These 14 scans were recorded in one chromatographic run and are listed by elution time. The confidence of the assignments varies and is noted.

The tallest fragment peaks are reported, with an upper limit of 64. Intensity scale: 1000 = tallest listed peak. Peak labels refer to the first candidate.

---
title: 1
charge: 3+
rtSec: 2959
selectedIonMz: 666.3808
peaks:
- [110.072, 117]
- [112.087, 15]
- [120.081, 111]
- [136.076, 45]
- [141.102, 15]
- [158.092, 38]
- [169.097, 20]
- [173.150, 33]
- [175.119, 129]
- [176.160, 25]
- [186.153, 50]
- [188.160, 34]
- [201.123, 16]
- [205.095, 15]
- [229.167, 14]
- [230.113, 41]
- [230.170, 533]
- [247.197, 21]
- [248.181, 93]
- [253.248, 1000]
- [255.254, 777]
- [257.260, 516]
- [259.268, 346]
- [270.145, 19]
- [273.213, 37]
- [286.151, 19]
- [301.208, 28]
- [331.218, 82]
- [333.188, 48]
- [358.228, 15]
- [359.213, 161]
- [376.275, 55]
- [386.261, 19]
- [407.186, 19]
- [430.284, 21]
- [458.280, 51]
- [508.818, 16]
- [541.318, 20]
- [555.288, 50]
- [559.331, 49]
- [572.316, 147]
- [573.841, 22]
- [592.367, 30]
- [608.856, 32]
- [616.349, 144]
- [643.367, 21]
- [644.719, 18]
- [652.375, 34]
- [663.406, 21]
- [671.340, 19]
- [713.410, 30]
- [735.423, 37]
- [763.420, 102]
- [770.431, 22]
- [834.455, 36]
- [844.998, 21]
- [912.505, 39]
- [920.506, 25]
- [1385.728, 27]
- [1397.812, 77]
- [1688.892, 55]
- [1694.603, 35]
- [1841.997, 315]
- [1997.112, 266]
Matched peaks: y1 (175.12), y5 (572.32), y12++ (770.43), b1 (359.21), b2 (458.28), b3 (559.33), b4 (616.35), b5 (763.42), b6 (834.46), b9++ (713.41), y1-NH3 (158.09), y2-NH3 (286.15), y5-NH3 (555.29), y9-H2O++ (608.86), b3-H2O (541.32), a1 (331.22), a2 (430.28), a5 (735.42), prec (1997.11), immonium R-NH3 (112.09), immonium F (120.08), whole tag (230.17)
What it could be:
  [+229.1629]-EVTGFASFK[+229.1629]PATQR, probability 99%
Intensity explained: 33% | Bonds covered: 8 of 13

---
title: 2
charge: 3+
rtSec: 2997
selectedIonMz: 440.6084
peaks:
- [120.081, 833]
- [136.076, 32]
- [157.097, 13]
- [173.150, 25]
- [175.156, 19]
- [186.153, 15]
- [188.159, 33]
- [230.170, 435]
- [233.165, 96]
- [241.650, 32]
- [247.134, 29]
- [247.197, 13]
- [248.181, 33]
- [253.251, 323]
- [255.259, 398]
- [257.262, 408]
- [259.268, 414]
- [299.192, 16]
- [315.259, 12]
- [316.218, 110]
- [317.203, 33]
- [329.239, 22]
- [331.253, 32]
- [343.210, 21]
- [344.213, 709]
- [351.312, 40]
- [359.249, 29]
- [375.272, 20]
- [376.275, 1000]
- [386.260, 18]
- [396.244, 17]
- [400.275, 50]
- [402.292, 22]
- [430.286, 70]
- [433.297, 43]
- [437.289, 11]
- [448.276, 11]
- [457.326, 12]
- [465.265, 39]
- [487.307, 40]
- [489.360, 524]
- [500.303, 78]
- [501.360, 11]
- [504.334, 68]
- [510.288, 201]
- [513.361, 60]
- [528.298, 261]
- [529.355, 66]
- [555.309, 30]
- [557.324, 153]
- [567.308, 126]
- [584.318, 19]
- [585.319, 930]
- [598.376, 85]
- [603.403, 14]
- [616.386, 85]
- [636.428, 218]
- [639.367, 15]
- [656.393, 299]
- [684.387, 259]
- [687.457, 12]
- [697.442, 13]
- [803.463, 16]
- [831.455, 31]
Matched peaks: y1 (376.28), y2 (489.36), y3 (636.43), b1 (344.21), b3 (528.30), b4 (585.32), b5 (684.39), b6 (831.46), y1-NH3 (359.25), b3-H2O (510.29), b4-H2O (567.31), a1 (316.22), a3 (500.30), a4 (557.32), a5 (656.39), a6 (803.46), int GV (157.10), immonium F (120.08), whole tag (230.17)
What it could be:
  [+229.1629]-NPSGVFLK[+229.1629], probability 99%
Intensity explained: 68% | Bonds covered: 6 of 7

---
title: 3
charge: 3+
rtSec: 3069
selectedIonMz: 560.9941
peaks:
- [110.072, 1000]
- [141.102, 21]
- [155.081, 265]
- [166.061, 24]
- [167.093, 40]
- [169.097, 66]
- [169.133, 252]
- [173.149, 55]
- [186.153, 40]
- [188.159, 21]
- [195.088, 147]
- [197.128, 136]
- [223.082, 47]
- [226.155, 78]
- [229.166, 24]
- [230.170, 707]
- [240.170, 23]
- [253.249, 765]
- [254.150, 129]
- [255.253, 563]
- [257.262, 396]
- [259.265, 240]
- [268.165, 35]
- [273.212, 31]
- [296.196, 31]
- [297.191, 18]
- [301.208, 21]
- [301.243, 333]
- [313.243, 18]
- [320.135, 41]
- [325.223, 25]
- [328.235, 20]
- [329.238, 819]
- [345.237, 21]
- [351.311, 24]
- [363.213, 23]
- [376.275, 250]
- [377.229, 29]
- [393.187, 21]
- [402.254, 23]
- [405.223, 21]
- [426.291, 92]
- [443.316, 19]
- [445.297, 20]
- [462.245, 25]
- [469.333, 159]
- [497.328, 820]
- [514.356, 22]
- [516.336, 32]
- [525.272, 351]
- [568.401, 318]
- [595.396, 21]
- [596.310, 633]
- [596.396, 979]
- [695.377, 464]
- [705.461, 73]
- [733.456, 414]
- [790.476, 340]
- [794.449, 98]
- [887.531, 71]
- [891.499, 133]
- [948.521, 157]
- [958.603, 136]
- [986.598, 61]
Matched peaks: y1 (376.28), y2 (525.27), y3 (596.31), y4 (695.38), y5 (794.45), y6 (891.50), y7 (948.52), b1 (329.24), b2 (426.29), b3 (497.33), b4 (596.40), b5 (733.46), b6 (790.48), b7 (887.53), b8 (986.60), a1 (301.24), a3 (469.33), a4 (568.40), a5 (705.46), a8 (958.60), int PA-CO (141.10), int GP (155.08), int HG-CO (167.09), int PA (169.10), int PV-CO (169.13), int HG (195.09), int PV (197.13), int GPV (254.15), int PAV (268.17), int PVV (296.20), int PAVH (405.22), int PAVHG (462.25), immonium H (110.07), whole tag (230.17)
What it could be:
  [+229.1629]-VPAVHGPVVAC[+45.9877]K[+229.1629], probability 90%

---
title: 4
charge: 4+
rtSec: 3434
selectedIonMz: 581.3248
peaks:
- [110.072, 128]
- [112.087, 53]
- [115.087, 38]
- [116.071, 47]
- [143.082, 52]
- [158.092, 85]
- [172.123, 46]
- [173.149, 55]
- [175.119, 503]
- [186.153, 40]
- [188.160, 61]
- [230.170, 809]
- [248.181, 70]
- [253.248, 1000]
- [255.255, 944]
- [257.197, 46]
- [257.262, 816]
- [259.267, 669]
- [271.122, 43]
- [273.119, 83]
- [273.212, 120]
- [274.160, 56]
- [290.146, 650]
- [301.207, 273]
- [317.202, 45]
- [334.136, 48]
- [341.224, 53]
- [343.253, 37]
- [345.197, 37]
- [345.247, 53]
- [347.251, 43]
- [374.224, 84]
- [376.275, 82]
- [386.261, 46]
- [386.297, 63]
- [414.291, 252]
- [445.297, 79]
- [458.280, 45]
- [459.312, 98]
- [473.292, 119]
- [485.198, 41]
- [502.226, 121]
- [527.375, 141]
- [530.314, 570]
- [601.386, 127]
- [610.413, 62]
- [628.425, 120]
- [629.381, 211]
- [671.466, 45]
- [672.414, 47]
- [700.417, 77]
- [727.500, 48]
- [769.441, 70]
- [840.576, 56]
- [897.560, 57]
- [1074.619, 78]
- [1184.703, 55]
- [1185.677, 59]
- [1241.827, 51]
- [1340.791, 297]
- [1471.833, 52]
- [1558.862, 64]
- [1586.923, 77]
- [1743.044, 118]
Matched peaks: y1 (376.28), b1 (317.20), b2 (374.22), b3 (473.29), b4 (530.31), b5 (629.38), b6 (700.42), y2-CH4SO (459.31), y4-CH4SO (671.47), y6-CH4SO (897.56), y8-CH4SO (1184.70), y10-CH4SO (1340.79), y11-CH4SO (1471.83), y12-CH4SO (1558.86), b7-H2O (769.44), a3 (445.30), a5 (601.39), immonium R-NH3 (112.09), whole tag (230.17)
What it could be:
  [+229.1629]-SGVGVASMGVMRPELVM[+15.9949]K[+229.1629], probability 65%
  [+229.1629]-SGVGVASM[+15.9949]GVMRPELVMK[+229.1629], probability 10%
  [+229.1629]-SGVGVASMGVM[+15.9949]RPELVMK[+229.1629], probability 10%
The fragments leave the site open.

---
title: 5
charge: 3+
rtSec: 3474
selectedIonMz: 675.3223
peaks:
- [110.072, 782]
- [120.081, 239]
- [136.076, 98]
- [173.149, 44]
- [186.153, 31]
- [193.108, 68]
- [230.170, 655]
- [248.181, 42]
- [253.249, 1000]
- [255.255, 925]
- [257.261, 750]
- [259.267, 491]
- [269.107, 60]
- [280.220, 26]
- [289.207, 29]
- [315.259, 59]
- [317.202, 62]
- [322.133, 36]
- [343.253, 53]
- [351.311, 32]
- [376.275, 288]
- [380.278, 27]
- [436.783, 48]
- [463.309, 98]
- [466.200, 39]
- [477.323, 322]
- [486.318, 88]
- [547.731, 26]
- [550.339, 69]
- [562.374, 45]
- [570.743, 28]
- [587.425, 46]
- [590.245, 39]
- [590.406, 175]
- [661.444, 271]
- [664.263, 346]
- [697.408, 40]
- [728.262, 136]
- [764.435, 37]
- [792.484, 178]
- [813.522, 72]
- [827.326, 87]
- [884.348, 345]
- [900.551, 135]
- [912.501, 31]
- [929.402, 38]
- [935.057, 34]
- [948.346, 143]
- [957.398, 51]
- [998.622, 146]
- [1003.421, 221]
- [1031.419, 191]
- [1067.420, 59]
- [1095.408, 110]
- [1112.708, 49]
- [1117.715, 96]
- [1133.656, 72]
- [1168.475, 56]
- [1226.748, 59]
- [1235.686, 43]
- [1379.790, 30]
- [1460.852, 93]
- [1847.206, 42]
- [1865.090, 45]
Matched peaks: y1 (376.28), y2 (477.32), y3 (590.41), y4 (661.44), y5 (792.48), b1 (317.20), b2 (466.20), b4 (728.26), b6 (948.35), b7 (1095.41), b4-CH4SO (664.26), b5-CH4SO (827.33), b6-CH4SO (884.35), b7-CH4SO (1031.42), b8-CH4SO (1168.48), a1 (289.21), a7 (1067.42), immonium H (110.07), immonium F (120.08), immonium Y (136.08), whole tag (230.17)
What it could be:
  [+229.1629]-SC[+45.9877]M[+15.9949]DYGFHMAITK[+229.1629], probability 90%
Another precursor seems to contribute: [+229.1629]-ISK[+229.1629]PNFLSDVSK[+229.1629], charge 3, m/z 674.74; its peaks: y2 (463.31), y3 (562.37), y5 (764.44), y9 (1235.69), b9 (1460.85)

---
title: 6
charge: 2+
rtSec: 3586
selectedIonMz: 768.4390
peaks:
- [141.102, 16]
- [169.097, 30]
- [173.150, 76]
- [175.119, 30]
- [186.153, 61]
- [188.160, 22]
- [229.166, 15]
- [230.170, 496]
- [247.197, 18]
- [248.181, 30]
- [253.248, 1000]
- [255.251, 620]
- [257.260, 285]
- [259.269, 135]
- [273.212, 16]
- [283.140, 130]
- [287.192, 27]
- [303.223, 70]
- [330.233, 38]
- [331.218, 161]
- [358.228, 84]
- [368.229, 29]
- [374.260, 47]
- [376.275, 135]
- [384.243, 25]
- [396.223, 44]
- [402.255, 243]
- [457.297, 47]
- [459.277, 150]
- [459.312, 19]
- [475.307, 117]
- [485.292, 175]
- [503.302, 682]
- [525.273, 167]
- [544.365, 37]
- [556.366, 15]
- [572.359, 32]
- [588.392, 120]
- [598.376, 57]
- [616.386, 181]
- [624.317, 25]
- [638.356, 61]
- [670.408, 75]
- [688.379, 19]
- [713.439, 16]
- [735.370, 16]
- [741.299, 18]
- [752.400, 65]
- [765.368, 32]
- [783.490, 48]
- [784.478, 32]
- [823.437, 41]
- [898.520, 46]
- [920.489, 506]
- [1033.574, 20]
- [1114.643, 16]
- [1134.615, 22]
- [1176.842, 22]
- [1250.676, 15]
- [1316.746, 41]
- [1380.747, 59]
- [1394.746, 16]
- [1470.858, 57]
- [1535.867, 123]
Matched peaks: y1 (376.28), y2 (525.27), y3 (638.36), y4 (752.40), y5 (823.44), y6 (920.49), y7 (1033.57), y8 (1134.62), b1 (331.22), b2 (402.26), b3 (503.30), b4 (616.39), b5 (713.44), b6 (784.48), b7 (898.52), y4-NH3 (735.37), b2-H2O (384.24), b3-H2O (485.29), b4-H2O (598.38), a1 (303.22), a2 (374.26), a3 (475.31), a4 (588.39), prec (1535.87), int PA-CO (141.10), int PA (169.10), int PAN (283.14), int IPAN (396.22), whole tag (230.17)
What it could be:
  [+229.1629]-TATIPANLC[+45.9877]K[+229.1629], probability 90%

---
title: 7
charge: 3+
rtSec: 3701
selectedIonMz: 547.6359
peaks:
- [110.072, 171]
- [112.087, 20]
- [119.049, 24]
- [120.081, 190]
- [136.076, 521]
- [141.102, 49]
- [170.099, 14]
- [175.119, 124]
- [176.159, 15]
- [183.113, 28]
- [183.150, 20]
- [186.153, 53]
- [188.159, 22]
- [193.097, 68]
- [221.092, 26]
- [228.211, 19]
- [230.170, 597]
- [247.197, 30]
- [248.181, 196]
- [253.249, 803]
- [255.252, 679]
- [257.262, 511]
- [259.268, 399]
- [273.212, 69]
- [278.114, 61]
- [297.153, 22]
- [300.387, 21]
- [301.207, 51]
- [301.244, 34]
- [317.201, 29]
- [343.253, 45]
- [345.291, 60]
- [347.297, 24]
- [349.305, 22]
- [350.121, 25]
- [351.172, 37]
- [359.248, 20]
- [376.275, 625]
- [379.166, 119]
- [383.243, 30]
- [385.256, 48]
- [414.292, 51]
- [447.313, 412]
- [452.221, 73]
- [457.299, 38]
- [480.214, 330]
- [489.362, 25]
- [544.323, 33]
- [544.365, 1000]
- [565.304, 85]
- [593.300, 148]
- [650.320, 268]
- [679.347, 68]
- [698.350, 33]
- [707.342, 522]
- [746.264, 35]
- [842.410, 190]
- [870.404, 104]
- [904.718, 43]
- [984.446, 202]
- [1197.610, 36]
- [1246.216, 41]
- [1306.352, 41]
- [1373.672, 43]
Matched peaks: y1 (376.28), y2 (447.31), y3 (544.37), b1 (379.17), b2 (480.21), b3 (593.30), b4 (650.32), b5 (707.34), b6 (870.40), b7 (984.45), y1-NH3 (359.25), a1 (351.17), a2 (452.22), a3 (565.30), a5 (679.35), a6 (842.41), int GY-CO (193.10), int GY (221.09), int YN (278.11), immonium Y (136.08), whole tag (230.17)
What it could be:
  [+229.1629]-C[+45.9877]TIGGYNIPAK[+229.1629], probability 90%

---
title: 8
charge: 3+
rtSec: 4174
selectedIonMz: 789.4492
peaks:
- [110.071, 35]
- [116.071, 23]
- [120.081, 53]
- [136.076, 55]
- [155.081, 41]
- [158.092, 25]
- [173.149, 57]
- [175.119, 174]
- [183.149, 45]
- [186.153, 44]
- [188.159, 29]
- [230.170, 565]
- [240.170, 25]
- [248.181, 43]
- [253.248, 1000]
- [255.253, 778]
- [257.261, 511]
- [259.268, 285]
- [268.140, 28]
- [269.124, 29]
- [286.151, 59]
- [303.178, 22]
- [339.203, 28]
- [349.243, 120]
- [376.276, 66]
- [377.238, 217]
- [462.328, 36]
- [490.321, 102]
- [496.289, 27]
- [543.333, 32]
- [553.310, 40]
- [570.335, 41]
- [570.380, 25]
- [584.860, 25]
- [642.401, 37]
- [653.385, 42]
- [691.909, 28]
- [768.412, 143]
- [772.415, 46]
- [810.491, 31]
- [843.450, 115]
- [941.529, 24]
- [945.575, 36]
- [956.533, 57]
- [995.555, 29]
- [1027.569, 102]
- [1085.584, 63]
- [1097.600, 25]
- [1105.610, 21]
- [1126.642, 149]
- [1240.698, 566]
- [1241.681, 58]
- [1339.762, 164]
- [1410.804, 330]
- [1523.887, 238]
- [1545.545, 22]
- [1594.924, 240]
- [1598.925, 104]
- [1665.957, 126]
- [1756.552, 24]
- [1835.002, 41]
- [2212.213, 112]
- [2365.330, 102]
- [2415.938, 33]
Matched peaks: y1 (175.12), y2 (303.18), y5 (570.34), y7 (772.42), y8 (843.45), y9 (956.53), y10 (1027.57), y11 (1126.64), y13 (1598.93), y16++ (995.56), b1 (377.24), b2 (490.32), b3 (653.39), b4 (768.41), b6 (1240.70), b7 (1339.76), b8 (1410.80), b9 (1523.89), b10 (1594.92), b11 (1665.96), y1-NH3 (158.09), y2-NH3 (286.15), y4-NH3 (496.29), y5-NH3 (553.31), a1 (349.24), a2 (462.33), int GP (155.08), int PIQ (339.20), immonium F (120.08), immonium Y (136.08), whole tag (230.17)
What it could be:
  [+229.1629]-FIYDK[+229.1629]DVAIAAMGPIQR, probability 99%
Intensity explained: 52% | Bonds covered: 13 of 16

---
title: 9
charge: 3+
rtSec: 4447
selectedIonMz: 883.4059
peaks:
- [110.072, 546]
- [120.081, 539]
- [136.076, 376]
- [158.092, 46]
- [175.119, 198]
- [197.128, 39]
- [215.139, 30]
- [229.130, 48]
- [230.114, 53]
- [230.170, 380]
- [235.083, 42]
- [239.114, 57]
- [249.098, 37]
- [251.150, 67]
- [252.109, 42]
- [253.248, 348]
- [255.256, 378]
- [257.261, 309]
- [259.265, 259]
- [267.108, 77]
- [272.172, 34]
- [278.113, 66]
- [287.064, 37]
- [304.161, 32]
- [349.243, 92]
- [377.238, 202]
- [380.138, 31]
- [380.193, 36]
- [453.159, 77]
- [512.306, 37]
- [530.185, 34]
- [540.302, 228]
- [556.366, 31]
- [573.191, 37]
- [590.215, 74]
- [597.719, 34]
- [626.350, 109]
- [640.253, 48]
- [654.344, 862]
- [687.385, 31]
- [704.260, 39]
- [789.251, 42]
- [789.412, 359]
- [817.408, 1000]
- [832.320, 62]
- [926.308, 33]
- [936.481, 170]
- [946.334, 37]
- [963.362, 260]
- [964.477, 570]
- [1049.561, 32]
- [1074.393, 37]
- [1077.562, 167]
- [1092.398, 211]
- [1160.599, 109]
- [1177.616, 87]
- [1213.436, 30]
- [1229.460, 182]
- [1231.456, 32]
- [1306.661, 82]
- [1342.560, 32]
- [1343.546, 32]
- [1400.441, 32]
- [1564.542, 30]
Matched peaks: y1 (175.12), y2 (304.16), y3 (453.16), y4 (590.22), y5 (704.26), y6 (832.32), y7 (963.36), y8 (1092.40), y9 (1229.46), b1 (377.24), b2 (540.30), b3 (654.34), b4 (817.41), b5 (964.48), b6 (1077.56), b8 (1306.66), y1-NH3 (158.09), y4-NH3 (573.19), y7-NH3 (946.33), y8-H2O (1074.39), b7-H2O (1160.60), a1 (349.24), a2 (512.31), a3 (626.35), a4 (789.41), a5 (936.48), a6 (1049.56), int LT-H2O (197.13), int LT (215.14), int TQ (230.11), int HE-CO (239.11), int HE-H2O (249.10), int LH (251.15), int NH (252.11), int HE (267.11), int YN (278.11), int HC[+45.9877] (287.06), int LHE (380.19), immonium H (110.07), immonium F (120.08), immonium Y (136.08), whole tag (230.17)
What it could be:
  [+229.1629]-FYNYFLTQLHEMQNHC[+45.9877]ER, probability 90%

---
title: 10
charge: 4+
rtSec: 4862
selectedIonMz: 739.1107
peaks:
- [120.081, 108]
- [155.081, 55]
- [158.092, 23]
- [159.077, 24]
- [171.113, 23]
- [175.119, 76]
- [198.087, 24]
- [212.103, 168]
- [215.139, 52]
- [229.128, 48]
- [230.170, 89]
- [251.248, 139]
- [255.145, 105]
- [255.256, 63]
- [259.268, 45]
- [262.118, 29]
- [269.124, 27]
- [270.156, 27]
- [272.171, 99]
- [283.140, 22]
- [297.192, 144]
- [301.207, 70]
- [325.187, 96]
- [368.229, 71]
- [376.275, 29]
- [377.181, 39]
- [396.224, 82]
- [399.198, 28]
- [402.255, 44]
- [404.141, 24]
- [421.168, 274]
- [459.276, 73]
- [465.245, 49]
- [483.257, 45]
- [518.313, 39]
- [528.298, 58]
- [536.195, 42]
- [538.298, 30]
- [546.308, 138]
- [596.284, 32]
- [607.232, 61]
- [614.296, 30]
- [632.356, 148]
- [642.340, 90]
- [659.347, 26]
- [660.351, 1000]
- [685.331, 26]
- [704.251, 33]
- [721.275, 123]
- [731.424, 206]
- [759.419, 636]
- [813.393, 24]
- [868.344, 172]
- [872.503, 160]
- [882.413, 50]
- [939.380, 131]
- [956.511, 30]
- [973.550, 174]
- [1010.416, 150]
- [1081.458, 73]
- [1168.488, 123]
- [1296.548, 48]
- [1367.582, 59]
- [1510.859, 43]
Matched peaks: y1 (175.12), y2 (272.17), y3 (421.17), y4 (536.20), y5 (607.23), y6 (721.28), y7 (868.34), y8 (939.38), y9 (1010.42), y10 (1081.46), y11 (1168.49), y12 (1296.55), y13 (1367.58), b1 (301.21), b2 (402.26), b3 (459.28), b4 (546.31), b5 (660.35), b6 (759.42), b7 (872.50), b8 (973.55), y1-NH3 (158.09), y2-NH3 (255.15), y3-NH3 (404.14), y6-NH3 (704.25), b4-H2O (528.30), b5-H2O (642.34), a4 (518.31), a5 (632.36), a6 (731.42), int PG (155.08), int TG (159.08), int GL (171.11), int PGG (212.10), int IT (215.14), int FN (262.12), int PGGL (325.19), int PGGLA (396.22), int PGGLAS (483.26), immonium F (120.08), whole tag (230.17)
What it could be:
  [+229.1629]-ATGSNVITPGGLASMAQSAAAFNADC[+45.9877]PR, probability 90%

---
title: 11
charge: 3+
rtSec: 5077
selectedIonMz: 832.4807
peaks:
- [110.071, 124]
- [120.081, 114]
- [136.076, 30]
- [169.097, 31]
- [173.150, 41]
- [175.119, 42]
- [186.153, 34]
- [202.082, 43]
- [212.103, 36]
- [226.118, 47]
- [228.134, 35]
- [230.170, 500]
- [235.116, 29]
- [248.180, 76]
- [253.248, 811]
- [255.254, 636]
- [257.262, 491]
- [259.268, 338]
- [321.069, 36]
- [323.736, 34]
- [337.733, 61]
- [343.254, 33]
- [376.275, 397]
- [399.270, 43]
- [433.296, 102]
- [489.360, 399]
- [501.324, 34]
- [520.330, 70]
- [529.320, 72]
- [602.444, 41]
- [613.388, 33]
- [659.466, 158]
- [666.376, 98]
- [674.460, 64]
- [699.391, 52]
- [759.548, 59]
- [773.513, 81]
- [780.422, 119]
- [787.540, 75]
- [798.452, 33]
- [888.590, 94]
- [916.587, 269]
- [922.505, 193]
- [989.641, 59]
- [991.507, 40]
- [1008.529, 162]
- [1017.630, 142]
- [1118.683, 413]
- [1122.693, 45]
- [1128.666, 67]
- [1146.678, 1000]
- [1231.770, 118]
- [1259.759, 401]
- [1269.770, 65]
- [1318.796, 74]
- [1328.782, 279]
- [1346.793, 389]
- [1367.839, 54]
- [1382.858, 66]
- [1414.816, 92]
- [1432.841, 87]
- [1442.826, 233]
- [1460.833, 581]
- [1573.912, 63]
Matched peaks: y1 (376.28), y2 (489.36), y3 (602.44), y4 (659.47), y5 (773.51), y6 (922.51), b2 (674.46), b2++ (337.73), b3 (787.54), b4 (916.59), b5 (1017.63), b6 (1146.68), b7 (1259.76), b8 (1346.79), b9 (1460.83), b10 (1573.91), y10-H2O++ (666.38), b6-H2O (1128.67), b8-H2O (1328.78), b9-H2O (1442.83), a3 (759.55), a4 (888.59), a5 (989.64), a6 (1118.68), a7 (1231.77), a8 (1318.80), a9 (1432.84), int SN (202.08), int NI (228.13), int C[+45.9877]NG (321.07), whole tag (230.17)
What it could be:
  [+229.1629]-SK[+229.1629]IETELSNIC[+45.9877]NGILK[+229.1629], probability 90%

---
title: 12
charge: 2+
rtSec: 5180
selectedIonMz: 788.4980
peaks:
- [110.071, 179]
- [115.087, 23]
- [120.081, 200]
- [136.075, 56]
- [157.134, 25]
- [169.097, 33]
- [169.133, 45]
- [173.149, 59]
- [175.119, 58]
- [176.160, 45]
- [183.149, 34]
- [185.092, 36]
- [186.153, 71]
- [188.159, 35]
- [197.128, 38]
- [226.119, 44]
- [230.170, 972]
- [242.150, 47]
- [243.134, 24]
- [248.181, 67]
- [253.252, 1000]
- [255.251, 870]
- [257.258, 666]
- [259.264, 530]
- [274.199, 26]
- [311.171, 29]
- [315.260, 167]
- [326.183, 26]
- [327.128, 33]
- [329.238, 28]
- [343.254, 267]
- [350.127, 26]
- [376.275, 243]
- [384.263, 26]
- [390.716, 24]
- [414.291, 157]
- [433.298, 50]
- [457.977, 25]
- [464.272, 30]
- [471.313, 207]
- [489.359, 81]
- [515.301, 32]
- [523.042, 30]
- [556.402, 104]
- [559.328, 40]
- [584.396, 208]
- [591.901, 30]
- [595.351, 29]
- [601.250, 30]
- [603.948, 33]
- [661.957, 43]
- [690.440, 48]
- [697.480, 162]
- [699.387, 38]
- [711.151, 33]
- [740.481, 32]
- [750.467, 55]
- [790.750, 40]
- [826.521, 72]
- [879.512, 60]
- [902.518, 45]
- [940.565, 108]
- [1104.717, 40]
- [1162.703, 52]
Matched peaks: y1 (376.28), y2 (489.36), y4 (750.47), y5 (879.51), y8 (1162.70), b1 (343.25), b2 (414.29), b3 (471.31), b4 (584.40), b5 (697.48), b6 (826.52), b7 (940.57), a1 (315.26), a4 (556.40), int AGL (242.15), immonium F (120.08), whole tag (230.17)
What it could be:
  [+229.1629]-LAGLLENFIK[+229.1629], probability 99%
Intensity explained: 40% | Bonds covered: 9 of 9

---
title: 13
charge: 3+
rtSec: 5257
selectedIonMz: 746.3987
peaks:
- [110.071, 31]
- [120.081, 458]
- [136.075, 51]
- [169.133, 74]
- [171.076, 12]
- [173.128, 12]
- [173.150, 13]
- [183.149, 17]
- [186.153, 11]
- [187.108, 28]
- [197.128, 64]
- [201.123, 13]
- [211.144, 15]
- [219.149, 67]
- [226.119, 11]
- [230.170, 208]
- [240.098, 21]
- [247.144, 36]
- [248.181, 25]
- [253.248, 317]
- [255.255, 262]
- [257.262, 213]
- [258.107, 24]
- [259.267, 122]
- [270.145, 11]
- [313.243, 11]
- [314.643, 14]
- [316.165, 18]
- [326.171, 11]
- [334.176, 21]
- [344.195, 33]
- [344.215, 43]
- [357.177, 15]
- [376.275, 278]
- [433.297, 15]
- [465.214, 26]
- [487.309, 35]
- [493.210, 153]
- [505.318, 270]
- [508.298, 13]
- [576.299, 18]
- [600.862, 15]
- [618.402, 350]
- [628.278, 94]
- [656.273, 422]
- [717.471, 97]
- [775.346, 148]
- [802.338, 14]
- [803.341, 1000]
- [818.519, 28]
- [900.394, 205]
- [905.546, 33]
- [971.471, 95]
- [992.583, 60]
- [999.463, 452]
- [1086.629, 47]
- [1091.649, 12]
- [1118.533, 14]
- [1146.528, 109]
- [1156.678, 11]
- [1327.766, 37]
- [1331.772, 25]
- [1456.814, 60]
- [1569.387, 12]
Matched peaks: y1 (376.28), y2 (505.32), y3 (618.40), y4 (717.47), y5 (818.52), y6 (905.55), y7 (992.58), y8 (1091.65), b1 (344.22), b2 (493.21), b3 (656.27), b4 (803.34), b5 (900.39), b6 (999.46), b7 (1146.53), y2-H2O (487.31), a2 (465.21), a3 (628.28), a4 (775.35), a6 (971.47), a7 (1118.53), int PV-CO (169.13), int TV-CO (173.13), int VS (187.11), int PV (197.13), int TV (201.12), int VF-CO (219.15), int VF (247.14), int FVS-H2O (316.17), int FVS (334.18), int FPV (344.20), immonium F (120.08), immonium Y (136.08), whole tag (230.17)
What it could be:
  [+229.1629]-NC[+45.9877]YFPVFVSSTVLEK[+229.1629], probability 90%

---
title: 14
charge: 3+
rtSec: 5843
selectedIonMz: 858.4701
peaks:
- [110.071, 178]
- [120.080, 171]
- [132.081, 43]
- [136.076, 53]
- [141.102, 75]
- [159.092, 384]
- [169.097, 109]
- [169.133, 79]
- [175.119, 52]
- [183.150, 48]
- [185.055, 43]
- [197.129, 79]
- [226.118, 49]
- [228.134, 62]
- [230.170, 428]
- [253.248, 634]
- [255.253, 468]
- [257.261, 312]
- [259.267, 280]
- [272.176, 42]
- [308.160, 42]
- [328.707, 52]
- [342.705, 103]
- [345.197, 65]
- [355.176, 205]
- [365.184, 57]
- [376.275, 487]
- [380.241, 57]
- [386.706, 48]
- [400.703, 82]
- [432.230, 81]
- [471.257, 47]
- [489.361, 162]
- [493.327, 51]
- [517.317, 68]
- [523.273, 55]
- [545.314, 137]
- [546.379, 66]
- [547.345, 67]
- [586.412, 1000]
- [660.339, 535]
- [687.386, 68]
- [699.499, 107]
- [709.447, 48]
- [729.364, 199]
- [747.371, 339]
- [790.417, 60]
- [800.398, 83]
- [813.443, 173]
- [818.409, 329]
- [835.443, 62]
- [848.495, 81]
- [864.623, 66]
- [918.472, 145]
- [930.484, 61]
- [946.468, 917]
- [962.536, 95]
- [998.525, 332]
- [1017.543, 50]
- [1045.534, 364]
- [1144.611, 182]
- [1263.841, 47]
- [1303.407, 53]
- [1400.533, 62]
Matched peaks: y1 (376.28), y2 (489.36), y3 (586.41), y4 (699.50), y5 (848.50), y6 (962.54), b1 (345.20), b2 (432.23), b3 (545.31), b4 (660.34), b5 (747.37), b6 (818.41), b7 (946.47), b8 (1045.53), b9 (1144.61), b5-H2O (729.36), b6-H2O (800.40), a3 (517.32), a6 (790.42), a7 (918.47), a8 (1017.54), int PA-CO (141.10), int PA (169.10), int VP-CO (169.13), int VP (197.13), int QV (228.13), int PAW (355.18), immonium W (159.09), whole tag (230.17)
What it could be:
  [+229.1629]-DSIDSAQVVPAWLNC[+45.9877]LPIK[+229.1629], probability 90%

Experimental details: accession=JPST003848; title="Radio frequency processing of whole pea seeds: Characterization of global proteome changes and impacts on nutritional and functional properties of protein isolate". Sample organism: Lathyrus oleraceus subsp. oleraceus. Conditions of this sample: material: seed protein isolate. The peptides result from digestion with trypsin. Acquisition instrument: Q Exactive.